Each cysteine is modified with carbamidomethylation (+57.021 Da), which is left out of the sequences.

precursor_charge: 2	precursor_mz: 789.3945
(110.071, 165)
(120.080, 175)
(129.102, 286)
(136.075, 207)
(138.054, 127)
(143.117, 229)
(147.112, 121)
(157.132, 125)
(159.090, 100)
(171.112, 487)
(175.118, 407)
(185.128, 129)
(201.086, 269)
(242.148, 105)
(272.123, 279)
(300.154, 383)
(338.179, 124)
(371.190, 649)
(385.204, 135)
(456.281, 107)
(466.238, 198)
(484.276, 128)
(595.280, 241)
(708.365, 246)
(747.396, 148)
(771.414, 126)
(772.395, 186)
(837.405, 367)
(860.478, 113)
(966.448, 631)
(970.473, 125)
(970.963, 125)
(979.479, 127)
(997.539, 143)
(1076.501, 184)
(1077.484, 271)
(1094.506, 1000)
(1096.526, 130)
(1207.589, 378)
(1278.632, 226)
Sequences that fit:
  VAEAIQEELEQYR (99%)
Modifications: none
Molecular formula: C68H108N18O25
Backbone bonds with an ion: 11 of 12
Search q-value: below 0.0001
Organism: Nasonia vitripennis
Precursor neutral mass: 1576.774 Da
Residues the ladder does not order: V1-A2
Matched peaks:
immonium Y 136.075
a2 143.117
int. AI-28 157.132
b2 171.112
y1 175.118
int. AI 185.128
int. AE 201.086
int. IQ 242.148
int. AEA 272.123
b3 300.154
y2 338.179
b4 371.190
int. AEAI 385.204
a5 456.281
y3 466.238
b5 484.276
y4 595.280
y5 708.365
y6 837.405
y7 966.448
y8-18 1076.501
y8-17 1077.484
y8 1094.506
y9 1207.589
y10 1278.632

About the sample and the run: The sample originates from Nasonia vitripennis. Digestion: trypsin. MS used: Q Exactive HF.